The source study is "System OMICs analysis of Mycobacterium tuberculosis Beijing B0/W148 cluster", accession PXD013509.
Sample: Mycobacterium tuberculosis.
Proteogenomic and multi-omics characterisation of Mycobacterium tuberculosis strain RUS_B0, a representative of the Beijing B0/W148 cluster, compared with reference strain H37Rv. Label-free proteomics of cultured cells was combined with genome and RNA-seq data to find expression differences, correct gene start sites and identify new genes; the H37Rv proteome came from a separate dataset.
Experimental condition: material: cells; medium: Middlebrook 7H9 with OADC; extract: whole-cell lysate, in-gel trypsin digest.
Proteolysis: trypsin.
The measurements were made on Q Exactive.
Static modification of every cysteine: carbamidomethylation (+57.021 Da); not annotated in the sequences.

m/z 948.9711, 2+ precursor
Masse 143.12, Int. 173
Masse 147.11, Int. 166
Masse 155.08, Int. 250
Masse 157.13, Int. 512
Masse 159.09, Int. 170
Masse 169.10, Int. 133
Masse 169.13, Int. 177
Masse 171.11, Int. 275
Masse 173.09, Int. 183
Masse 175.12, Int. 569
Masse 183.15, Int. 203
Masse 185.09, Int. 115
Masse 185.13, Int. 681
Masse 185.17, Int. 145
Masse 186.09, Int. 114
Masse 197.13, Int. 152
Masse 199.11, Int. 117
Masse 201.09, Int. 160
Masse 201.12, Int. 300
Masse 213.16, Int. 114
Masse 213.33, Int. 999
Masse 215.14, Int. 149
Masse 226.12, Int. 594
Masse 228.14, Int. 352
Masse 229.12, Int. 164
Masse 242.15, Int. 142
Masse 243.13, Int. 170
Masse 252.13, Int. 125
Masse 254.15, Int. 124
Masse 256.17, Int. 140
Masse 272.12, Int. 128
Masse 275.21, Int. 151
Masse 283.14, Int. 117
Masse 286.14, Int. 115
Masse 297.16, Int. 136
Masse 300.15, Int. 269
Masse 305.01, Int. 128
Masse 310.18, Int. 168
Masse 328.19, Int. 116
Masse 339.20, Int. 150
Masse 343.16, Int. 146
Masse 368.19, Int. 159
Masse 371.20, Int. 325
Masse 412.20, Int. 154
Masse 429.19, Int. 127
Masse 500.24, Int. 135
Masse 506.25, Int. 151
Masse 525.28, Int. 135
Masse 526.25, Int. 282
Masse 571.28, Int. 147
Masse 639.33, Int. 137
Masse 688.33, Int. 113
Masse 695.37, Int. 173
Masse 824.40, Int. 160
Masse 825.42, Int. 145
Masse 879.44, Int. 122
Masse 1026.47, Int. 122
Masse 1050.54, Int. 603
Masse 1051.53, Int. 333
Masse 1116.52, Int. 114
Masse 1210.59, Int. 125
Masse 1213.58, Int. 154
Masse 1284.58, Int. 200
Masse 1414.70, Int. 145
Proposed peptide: AIADIEAYPQWISEYK
Confidence: secure, 99%
PTMs: none; Formula: C89H129N19O27; Calculated mass: 1895.9305 Da; Precursor mass error: -1.5 ppm; Source protein: Conserved protein of uncharacterized function TB16.3 (TB16, A0A045JMY4); Measured neutral mass: 1895.928 Da
Peak annotations: {"147.11": "y1", "157.13": "a2", "159.09": "imm(W)", "185.13": "b2", "256.17": "b3", "310.18": "y2", "371.20": "b4", "412.20": "internal PQW", "525.28": "internal PQWI", "526.25": "y4", "639.33": "y5", "825.42": "y6", "1050.54": "y8", "1213.58": "y9"}